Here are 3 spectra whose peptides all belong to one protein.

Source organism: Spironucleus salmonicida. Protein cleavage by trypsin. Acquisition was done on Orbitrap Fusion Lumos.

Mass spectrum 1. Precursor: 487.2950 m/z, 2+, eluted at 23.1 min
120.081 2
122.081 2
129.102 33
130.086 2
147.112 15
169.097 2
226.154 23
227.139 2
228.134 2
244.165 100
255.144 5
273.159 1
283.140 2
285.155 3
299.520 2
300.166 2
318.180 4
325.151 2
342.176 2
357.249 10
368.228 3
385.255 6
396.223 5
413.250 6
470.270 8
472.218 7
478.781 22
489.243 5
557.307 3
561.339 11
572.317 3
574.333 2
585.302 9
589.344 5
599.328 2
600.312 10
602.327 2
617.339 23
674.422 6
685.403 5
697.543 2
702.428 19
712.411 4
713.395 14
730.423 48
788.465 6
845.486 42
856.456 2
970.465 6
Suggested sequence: KGNLGFLPK (confidence 99%)
Assignments: 120.081 imm F; 129.102 y1-H2O; 130.086 y1-NH3; 147.112 y1; 169.097 b2-NH3; 226.154 y2-H2O; 227.139 y2-NH3; 228.134 int NL; 244.165 y2; 283.140 b3-NH3; 285.155 int GNL; 300.166 b3; 318.180 int LGF; 342.176 int GNLG; 357.249 y3; 385.255 a4; 396.223 b4-NH3; 413.250 b4; 470.270 b5; 478.781 prec-NH3++; 561.339 y5; 589.344 a6; 599.328 b6-H2O; 600.312 b6-NH3; 617.339 b6; 674.422 y6; 702.428 a7; 712.411 b7-H2O; 713.395 b7-NH3; 730.423 b7; 788.465 y7; 845.486 y8

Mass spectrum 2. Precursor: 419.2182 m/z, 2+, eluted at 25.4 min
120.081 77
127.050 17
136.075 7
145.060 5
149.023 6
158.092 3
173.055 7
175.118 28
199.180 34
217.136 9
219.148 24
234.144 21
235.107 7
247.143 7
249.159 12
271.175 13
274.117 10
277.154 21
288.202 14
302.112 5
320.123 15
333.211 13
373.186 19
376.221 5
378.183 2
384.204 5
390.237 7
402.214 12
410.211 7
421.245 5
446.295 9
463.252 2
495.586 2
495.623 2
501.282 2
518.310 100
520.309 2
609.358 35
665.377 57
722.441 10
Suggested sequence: GDFVMIR (confidence 90%)
Assignments: 120.081 imm F; 145.060 a2; 158.092 y1-NH3; 173.055 b2; 175.118 y1; 219.148 int FV-CO; 247.143 int FV; 271.175 y2-NH3; 288.202 y2; 302.112 b3-H2O; 320.123 b3; 378.183 int FVM; 402.214 y3-NH3; 410.211 prec-H2O++; 501.282 y4-NH3; 518.310 y4; 665.377 y5

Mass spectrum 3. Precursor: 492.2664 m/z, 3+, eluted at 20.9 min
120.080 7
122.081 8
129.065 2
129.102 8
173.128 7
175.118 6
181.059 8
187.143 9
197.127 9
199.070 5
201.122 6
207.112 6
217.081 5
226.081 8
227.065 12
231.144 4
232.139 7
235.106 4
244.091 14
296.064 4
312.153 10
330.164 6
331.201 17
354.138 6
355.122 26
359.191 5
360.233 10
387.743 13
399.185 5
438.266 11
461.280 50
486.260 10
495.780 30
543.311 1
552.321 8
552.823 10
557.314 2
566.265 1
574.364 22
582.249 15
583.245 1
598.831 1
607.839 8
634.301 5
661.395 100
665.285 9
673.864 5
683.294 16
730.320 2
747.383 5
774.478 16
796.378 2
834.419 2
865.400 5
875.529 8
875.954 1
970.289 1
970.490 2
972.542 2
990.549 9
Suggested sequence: QDQIDTISITKGR (confidence 99%)
Assignments: 173.128 int IS-CO; 175.118 y1; 199.070 int DT-H2O; 201.122 int IS; 217.081 int DT; 226.081 b2-H2O; 227.065 b2-NH3; 231.144 y4++; 232.139 y2; 244.091 b2; 312.153 int IDT-H2O; 330.164 int IDT; 331.201 y6++; 354.138 b3-H2O; 355.122 b3-NH3; 360.233 y3; 387.743 y7++; 438.266 y8++; 461.280 y4; 486.260 prec-H2O+++; 495.780 y9++; 543.311 y10-H2O++; 552.321 y10++; 552.823 y10++ 13C; 574.364 y5; 582.249 b5-H2O; 607.839 y11-NH3++; 661.395 y6; 673.864 y12++; 683.294 b6-H2O; 774.478 y7; 796.378 b7-H2O; 875.529 y8; 972.542 y9-H2O; 990.549 y9
Probable co-eluting peptide: FSLTSSPDK (2+, m/z 491.25): 235.106 b2; 359.191 y3; 634.301 y6; 747.383 y7; 834.419 y8

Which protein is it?
Ribosomal protein L3 (SS50377_14282, V6LM36).

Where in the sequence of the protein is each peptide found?
KGNLGFLPK (11-19), QDQIDTISITKGR (211-223), GDFVMIR (318-324).

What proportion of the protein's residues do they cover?
Coverage: 29 of 383 residues, 8%.